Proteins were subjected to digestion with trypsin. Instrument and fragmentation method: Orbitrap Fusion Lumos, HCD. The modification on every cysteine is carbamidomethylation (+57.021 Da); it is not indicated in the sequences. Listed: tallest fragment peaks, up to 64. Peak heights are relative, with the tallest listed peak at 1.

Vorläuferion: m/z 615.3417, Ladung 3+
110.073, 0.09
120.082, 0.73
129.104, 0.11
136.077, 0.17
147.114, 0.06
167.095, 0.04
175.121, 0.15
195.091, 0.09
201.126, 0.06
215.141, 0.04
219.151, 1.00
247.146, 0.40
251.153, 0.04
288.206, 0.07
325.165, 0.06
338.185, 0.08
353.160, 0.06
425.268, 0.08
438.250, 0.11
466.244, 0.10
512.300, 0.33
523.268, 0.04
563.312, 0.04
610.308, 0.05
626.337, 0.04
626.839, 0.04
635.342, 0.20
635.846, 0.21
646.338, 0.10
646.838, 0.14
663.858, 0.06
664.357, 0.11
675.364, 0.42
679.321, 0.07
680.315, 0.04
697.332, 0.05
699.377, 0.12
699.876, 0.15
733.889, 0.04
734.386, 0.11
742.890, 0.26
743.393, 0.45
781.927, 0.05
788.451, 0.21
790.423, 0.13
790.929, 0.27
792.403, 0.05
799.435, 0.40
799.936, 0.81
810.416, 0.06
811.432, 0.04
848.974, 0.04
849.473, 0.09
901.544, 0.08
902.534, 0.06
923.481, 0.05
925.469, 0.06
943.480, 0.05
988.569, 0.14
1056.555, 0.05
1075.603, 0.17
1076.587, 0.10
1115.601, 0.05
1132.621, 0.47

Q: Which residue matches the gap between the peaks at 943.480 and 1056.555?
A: Between the peaks lies a gap of 113.075, matching leucine or isoleucine (L/I), for which the residue mass is 113.084.

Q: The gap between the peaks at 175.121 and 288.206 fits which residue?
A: Measured gap 113.085 versus residue mass 113.084: a match to leucine or isoleucine (L/I).

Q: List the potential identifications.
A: FVLSAGHGSSLLYSHLR
Match confidence: probable, 90%

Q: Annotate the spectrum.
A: imm. H = 110.073, imm. F = 120.082, imm. Y = 136.077, internal GH-CO = 167.095, y_1 = 175.121, internal GH = 195.091, internal LS = 201.126, a_2 = 219.151, b_2 = 247.146, internal HL = 251.153, y_2 = 288.206, y_5++ = 338.185, internal SAGH = 353.160, y_3 = 425.268, y_4 = 512.300, y_11-H2O++ = 626.337, y_11-NH3++ = 626.839, y_11++ = 635.342, y_11++ M+1 = 635.846, y_12++ = 663.858, y_5 = 675.364, y_13++ = 699.377, y_13++ M+1 = 699.876, y_14-H2O++ = 733.889, y_14-NH3++ = 734.386, y_14++ = 742.890, y_14++ M+1 = 743.393, y_6 = 788.451, y_15-H2O++ = 790.423, y_15-NH3++ = 790.929, y_15++ = 799.435, y_16++ = 848.974, y_7 = 901.544, b_10-H2O = 925.469, b_10 = 943.480, y_8 = 988.569, b_11 = 1056.555, y_9 = 1075.603, y_10-NH3 = 1115.601, y_10 = 1132.621

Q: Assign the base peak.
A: m/z 219.151, ion a_2, the first 2 residues (FV), charge 1+, minus CO.

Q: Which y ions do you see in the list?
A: y1, y2, y3, y4, y5, y6, y7, y8, y9, y10, y11, y12, y13, y14, y15 and y16.

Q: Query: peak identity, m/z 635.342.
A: The peak at m/z 635.342 belongs to y_11++, i.e. the last 11 residues (HGSSLLYSHLR), charge 2+.